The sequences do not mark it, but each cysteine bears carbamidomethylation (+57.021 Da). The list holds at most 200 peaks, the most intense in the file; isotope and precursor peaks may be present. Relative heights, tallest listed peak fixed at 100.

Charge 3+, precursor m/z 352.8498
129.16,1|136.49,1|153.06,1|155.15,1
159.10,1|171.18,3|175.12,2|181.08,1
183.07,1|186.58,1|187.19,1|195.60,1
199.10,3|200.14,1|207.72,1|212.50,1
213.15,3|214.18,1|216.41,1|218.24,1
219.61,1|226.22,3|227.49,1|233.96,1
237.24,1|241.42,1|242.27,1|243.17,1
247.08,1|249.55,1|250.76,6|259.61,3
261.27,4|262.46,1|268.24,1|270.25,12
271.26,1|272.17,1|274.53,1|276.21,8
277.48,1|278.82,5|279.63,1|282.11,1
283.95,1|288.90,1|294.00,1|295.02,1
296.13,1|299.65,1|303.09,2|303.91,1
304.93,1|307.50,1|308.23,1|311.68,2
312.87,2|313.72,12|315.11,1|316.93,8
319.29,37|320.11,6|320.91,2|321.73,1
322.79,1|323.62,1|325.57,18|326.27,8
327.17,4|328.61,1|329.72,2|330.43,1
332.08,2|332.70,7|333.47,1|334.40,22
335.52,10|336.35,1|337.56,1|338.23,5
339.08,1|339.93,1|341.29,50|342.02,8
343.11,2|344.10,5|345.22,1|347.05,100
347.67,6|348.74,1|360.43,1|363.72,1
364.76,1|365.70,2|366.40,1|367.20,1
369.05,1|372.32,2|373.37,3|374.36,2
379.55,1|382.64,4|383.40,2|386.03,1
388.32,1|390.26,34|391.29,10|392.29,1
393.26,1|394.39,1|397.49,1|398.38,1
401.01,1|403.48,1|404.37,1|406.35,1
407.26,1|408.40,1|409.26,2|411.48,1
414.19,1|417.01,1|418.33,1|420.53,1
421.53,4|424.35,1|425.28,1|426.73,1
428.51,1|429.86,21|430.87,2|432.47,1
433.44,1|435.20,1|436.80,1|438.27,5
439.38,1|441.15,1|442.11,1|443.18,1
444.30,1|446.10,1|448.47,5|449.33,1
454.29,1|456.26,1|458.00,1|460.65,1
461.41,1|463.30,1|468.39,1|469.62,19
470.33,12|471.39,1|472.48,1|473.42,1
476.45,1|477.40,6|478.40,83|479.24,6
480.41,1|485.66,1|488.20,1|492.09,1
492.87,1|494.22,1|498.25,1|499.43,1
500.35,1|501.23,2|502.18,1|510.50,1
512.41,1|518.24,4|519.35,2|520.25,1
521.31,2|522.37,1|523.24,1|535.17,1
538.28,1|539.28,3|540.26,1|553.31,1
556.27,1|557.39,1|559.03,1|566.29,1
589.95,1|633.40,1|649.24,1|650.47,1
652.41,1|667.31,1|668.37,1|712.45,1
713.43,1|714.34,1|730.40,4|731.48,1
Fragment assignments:
175.12  y1 +R
276.21  y2 +T
390.26  y3 +N
518.24  y4 +Q
259.61  y4^2
730.40  y6 +PD
429.86  y7^2 +K
478.40  y8^2 +P
319.29  y8^3
199.10  b2 +TP
539.28  b5 +KPD
270.25  b5^2
334.40  b6^2 +Q
521.31  b5-H2O
171.18  a2
325.57  b6-H2O^2 or b6-NH3^2
347.05  precursor-H2O^3
519.35  y4+i
522.37  b5-H2O+i
540.26  b5+i
731.48  y6+i
Rank 1: TPKPDQNTR (confidence 90%)
Modified residues: none | Monoisotopic mass: 1055.5360 Da | Error: -7.9 ppm | Bonds covered: 7 of 8 | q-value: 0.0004 | Neutral mass: 1055.528 Da | Order not shown by the fragments: P4-D5

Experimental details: Sample from Magallana gigas. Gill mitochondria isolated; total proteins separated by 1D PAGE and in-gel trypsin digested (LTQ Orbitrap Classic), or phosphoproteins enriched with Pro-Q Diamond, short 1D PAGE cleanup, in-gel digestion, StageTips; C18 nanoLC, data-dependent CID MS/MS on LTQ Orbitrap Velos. The sample: material: gill mitochondria; extract: phosphoprotein-enriched mitochondrial proteins. Proteolysis was carried out with trypsin. Expect fragment mass errors of up to 0.5 m/z.